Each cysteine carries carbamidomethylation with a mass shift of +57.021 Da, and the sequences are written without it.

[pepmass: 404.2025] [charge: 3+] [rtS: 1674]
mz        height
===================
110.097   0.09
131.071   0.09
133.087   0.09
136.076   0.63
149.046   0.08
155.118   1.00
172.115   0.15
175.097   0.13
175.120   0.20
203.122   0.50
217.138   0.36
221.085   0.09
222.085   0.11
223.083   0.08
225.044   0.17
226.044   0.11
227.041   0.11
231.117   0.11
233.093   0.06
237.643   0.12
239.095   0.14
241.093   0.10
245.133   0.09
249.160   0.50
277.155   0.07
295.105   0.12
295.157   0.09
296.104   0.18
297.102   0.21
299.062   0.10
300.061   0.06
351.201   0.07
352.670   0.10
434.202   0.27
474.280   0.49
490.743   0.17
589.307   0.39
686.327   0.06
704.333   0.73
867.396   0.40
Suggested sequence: VMLYDDGNKR (almost certain, 99%)
Mods: none; Calculated mass: 1209.5812 Da; Share of listed intensity explained: 61%; Protein's organism: Homo sapiens; Precursor neutral mass: 1209.586 Da; Order taken from the database: V1-M2, G7-K9
Fragment matches: 175.120 (y1), 474.280 (y4), 237.643 (y4^2+), 589.307 (y5), 295.157 (y5^2+), 704.333 (y6), 352.670 (y6^2+), 867.396 (y7), 434.202 (y7^2+), 490.743 (y8^2+), 231.117 (b2), 686.327 (y6-H2O), 203.122 (a2), 217.138 (internal-ML-CO), 245.133 (internal-ML), 249.160 (internal-LY-CO), 277.155 (internal-LY), 136.076 (immonium Y)

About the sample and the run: The origin of the sample is Homo sapiens. Note that fragmentation was by HCD.